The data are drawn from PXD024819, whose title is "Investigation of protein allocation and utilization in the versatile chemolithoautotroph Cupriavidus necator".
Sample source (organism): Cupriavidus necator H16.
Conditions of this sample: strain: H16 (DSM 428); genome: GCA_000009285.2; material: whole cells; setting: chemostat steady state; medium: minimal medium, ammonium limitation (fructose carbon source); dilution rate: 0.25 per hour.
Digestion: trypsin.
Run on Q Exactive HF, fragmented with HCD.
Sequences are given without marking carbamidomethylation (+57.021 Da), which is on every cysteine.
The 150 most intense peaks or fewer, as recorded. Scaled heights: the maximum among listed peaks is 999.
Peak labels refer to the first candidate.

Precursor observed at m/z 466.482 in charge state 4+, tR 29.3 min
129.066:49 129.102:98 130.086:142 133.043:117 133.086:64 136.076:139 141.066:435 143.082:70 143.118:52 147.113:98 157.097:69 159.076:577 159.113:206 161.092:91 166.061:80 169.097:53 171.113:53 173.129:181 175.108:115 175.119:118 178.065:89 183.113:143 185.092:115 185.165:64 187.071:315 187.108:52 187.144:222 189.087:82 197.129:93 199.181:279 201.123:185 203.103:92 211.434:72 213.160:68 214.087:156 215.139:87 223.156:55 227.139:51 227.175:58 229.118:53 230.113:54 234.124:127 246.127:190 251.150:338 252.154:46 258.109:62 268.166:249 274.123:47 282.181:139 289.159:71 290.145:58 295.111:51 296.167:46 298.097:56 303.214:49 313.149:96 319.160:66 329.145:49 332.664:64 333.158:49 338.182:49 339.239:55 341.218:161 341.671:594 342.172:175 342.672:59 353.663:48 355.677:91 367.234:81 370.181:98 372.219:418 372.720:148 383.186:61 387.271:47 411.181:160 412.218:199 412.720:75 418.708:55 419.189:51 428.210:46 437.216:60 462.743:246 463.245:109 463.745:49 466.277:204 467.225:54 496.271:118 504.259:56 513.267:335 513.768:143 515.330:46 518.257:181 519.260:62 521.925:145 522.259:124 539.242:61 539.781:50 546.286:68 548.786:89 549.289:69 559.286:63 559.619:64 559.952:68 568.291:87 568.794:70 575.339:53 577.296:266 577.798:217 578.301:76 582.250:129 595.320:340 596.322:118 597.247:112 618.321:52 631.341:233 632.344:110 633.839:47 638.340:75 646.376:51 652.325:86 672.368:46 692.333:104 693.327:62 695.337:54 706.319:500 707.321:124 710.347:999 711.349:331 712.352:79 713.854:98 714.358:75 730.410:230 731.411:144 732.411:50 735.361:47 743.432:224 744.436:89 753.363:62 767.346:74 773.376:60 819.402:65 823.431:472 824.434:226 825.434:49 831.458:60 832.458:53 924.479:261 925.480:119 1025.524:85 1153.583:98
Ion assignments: 147.113 y1 +K | 303.214 y2 +R | 595.320 y4 +EY | 710.347 y5 +D | 355.677 y5++ | 823.431 y6 +L | 412.218 y6++ | 924.479 y7 +T | 462.743 y7++ | 1025.524 y8 +T | 513.267 y8++ | 548.786 y9++ +A | 633.839 y11++ +IG | 713.854 y12++ +C | 521.925 y13+++ +H | 187.071 b2 +GE | 437.216 b4 +LH | 597.247 b5 +C | 767.346 b7 +IG | 129.102 y1-H2O | 130.086 y1-NH3 | 289.159 y4-H2O++ | 692.333 y5-H2O | 693.327 y5-NH3 | 504.259 y8-H2O++ | 539.781 y9-H2O++ | 773.376 y13-H2O++ | 159.076 a2 | 230.113 internal GAT | 411.181 internal LHC | 133.043 immonium C(cam) | 136.076 immonium Y | 412.720 y6++ isotope | 463.245 y7++ isotope | 463.745 y7++ 2nd isotope | 513.768 y8++ isotope | 522.259 y13+++ isotope | 549.289 y9++ isotope | 596.322 y4 isotope | 711.349 y5 isotope | 712.352 y5 2nd isotope | 714.358 y12++ isotope | 824.434 y6 isotope | 825.434 y6 2nd isotope | 925.480 y7 isotope
Leading candidate: GELHCIGATTLDEYRK
Match probability: 99%
Modifications: only the fixed ones
Molecular formula: C79H127N23O27S
Theoretical neutral mass: 1861.8992 Da
Intensity explained: 38%
Bond coverage: 12 of 15
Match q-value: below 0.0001
From protein: Chaperone protein ClpB (clpB1, Q0K9H5)
Residues: 305-320
Organism: Cupriavidus necator
Observed mass: 1861.899 Da
Residues whose order the peaks leave open: G1-E2, I6-G7, E13-Y14